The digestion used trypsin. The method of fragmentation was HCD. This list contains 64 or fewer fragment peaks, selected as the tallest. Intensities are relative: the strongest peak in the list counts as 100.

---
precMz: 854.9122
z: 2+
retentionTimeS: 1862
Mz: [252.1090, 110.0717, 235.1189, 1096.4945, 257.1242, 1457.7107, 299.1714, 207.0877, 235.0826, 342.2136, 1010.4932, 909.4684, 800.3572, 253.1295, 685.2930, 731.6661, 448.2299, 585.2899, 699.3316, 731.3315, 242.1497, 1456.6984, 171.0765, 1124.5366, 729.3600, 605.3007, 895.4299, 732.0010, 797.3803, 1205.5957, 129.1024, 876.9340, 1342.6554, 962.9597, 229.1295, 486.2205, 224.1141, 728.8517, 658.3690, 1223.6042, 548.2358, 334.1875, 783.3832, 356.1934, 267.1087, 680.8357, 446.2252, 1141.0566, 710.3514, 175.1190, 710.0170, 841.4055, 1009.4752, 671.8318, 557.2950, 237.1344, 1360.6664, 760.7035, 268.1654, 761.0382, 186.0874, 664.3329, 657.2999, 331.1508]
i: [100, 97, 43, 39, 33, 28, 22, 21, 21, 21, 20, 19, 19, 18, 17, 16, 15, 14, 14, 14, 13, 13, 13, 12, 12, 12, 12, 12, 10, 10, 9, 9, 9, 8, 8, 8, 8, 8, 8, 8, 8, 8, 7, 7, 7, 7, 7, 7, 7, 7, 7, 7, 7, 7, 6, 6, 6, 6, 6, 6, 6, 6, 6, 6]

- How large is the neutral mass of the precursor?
  Take the m/z, subtract 1.00728, multiply what remains by 2, and you get 1707.810 Da.

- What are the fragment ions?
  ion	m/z
imm H	110.0717
a2	224.1141
b2-NH3	235.0826
y2-H2O	235.1189
internal HV	237.1344
b2	252.1090
y2	253.1295
internal EH	267.1087
b3-H2O	331.1508
internal PHV	334.1875
internal NPHV	448.2299
b4	486.2205
internal PTGYE	548.2358
a5	557.2950
b5	585.2899
internal PHVNPL	658.3690
b12 2+	664.3329
y12-H2O 2+	671.8318
y12 2+	680.8357
y6-H2O	685.2930
b6	699.3316
b13 2+	728.8517
y13 2+	729.3600
b14 2+	797.3803
y7	800.3572
y8-H2O	895.4299
b8	909.4684
y9	1010.4932
y10	1124.5366
y11-H2O	1205.5957
y11	1223.6042
y12-H2O	1342.6554
y12	1360.6664
b13	1456.6984
y13	1457.7107

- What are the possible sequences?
  - HNPHVNPLPTGYEHP (99%)

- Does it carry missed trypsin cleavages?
  Zero.

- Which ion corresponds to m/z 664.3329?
  At m/z 664.3329 the ion is b12 2+, which denotes the first 12 residues (HNPHVNPLPTGY), charge 2+.